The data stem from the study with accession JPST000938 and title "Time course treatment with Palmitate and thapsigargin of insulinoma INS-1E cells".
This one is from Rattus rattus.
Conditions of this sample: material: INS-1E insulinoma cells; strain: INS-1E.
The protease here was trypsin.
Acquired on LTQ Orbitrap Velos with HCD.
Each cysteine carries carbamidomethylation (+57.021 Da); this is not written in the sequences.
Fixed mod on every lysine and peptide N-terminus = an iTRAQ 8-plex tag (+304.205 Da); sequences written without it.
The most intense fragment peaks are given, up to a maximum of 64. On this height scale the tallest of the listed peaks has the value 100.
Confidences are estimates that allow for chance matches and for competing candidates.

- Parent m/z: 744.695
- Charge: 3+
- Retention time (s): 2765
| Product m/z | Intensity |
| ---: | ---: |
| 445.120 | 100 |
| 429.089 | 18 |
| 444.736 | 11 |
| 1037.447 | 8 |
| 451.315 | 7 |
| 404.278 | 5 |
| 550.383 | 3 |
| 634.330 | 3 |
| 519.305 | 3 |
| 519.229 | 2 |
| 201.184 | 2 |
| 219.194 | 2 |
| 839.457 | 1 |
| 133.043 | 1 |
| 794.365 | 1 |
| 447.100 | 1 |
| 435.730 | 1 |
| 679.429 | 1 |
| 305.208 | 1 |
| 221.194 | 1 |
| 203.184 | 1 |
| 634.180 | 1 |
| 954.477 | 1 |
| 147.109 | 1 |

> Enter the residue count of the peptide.
It contains 14 residues.

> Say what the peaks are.
y1 +K = 451.315; y2 +V = 550.383; y3 +E = 679.429; y4 +C = 839.457; y5 +D = 954.477; b1 +V = 404.278; b2 +D = 519.305; b3 +D = 634.330; b4 +C = 794.365; b6 +QD = 1037.447; Imm-C(cam) = 133.043; whole tag = 305.208

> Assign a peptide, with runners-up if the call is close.
VDDCQDVAADCEVK
Est. probability: 0.99